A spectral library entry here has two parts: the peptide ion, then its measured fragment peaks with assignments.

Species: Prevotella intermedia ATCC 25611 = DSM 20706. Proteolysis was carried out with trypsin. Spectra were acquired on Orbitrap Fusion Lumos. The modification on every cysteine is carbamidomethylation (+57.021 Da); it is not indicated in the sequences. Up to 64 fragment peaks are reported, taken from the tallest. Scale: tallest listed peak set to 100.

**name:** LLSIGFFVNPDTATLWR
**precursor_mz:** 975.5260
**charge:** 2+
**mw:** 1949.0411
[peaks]
106.40(7)
108.52(7)
113.00(6)
117.60(7)
120.08(16) immonium F
120.93(7)
129.10(13)
136.12(10)
147.41(9)
159.70(9)
173.13(14) LS-CO internal
175.12(15) y1
199.18(24) a2
201.12(9) LS internal
205.10(10) GF internal
217.44(10)
221.46(10)
227.18(31) b2
235.07(10)
244.17(22)
258.15(15) SIG internal
296.20(36) b3-H2O
296.28(10)
314.13(12) PDT internal
314.21(28) b3
335.62(10)
352.17(17) GFF internal
355.20(11)
361.19(11) y2
387.20(16)
443.18(12)
448.35(11)
451.27(10)
457.62(10)
474.25(19)
480.89(11)
534.27(15)
686.34(41)
696.28(16)
714.29(22)
719.74(11)
747.41(47) y6
852.48(12)
959.49(100) y8
967.46(12)
1073.54(99) y9
1172.61(50) y10
1233.85(13)
1319.67(54) y11
1466.74(27) y12
1523.76(68) y13
1839.38(13)
1936.49(12)
END
Certainty: almost certain